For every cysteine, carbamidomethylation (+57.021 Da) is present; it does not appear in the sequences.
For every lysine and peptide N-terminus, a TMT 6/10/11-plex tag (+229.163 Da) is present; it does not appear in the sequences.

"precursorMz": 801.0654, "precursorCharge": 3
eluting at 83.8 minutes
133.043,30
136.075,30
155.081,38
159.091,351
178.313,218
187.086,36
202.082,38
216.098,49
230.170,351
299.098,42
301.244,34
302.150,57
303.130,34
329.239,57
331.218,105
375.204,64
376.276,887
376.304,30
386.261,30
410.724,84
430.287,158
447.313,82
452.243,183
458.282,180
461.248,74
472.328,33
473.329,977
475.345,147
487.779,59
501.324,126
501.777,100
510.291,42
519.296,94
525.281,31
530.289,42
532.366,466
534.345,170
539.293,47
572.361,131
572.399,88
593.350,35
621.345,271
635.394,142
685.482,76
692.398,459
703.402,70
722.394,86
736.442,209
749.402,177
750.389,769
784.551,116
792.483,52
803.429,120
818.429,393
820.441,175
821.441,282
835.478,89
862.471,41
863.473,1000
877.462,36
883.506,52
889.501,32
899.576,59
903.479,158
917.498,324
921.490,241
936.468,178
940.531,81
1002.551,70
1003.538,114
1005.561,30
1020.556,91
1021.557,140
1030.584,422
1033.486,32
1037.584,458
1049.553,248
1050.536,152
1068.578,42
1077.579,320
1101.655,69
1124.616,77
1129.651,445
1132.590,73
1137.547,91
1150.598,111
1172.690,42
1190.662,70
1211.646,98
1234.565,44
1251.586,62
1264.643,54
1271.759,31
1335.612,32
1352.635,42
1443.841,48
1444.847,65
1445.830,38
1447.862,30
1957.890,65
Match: VEYELWTNSNDECGVK
Confidence: almost certain
Elemental formula: C99[13C]8H163N23[15N]2O35S | Calculated monoisotopic mass: 2400.1673 Da | Error: +2.9 ppm | Intensity explained: 46% | Neutral mass: 2400.174 Da | Order not shown by the fragments: S9-N10
Peak labels: imm(C(cam)) at 133.043, imm(Y) at 136.075, imm(W) at 159.091, internal NS at 202.082, internal TN at 216.098, intact tag at 230.170, a(1) at 301.244, internal TNS at 303.130, b(1) at 329.239, y(1) at 376.276, a(2) at 430.287, b(2) at 458.282, y(2) at 475.345, y(3) at 532.366, a(3) at 593.350, b(3) at 621.345, y(4) at 692.398, a(4) at 722.394, b(4) at 750.389, y(5)-H2O at 803.429, y(5) at 821.441, a(5) at 835.478, b(5) at 863.473, y(6) at 936.468, a(6) at 1021.557, y(7)-NH3 at 1033.486, b(6) at 1049.553, b(7)-H2O at 1132.590, y(8) at 1137.547, b(7) at 1150.598, y(9)-NH3 at 1234.565, y(9) at 1251.586, b(8) at 1264.643, y(10)-NH3 at 1335.612, y(10) at 1352.635
Likely co-fragmented peptide: TVAAMDVLVPK, 2+, precursor 801.49. Ions: y(2) at 473.329, b(3) at 501.324, b(4) at 572.361, y(3) at 572.399, y(4) at 685.482, b(5) at 703.402, y(5) at 784.551, b(6) at 818.429, y(6) at 899.576, b(7) at 917.498, b(8) at 1030.584, y(8) at 1101.655, b(9) at 1129.651, y(9) at 1172.690, y(10) at 1271.759

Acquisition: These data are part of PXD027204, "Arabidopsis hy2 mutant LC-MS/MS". The sample comes from Arabidopsis thaliana. Recorded for this sample: strain: Col-4; material: seedlings; genotype: wild type; medium: half-strength Murashige and Skoog, 1% sucrose, agar; fraction: 5. Enzymatic digestion was performed using trypsin. How were the spectra acquired? On Orbitrap Fusion Lumos, using HCD.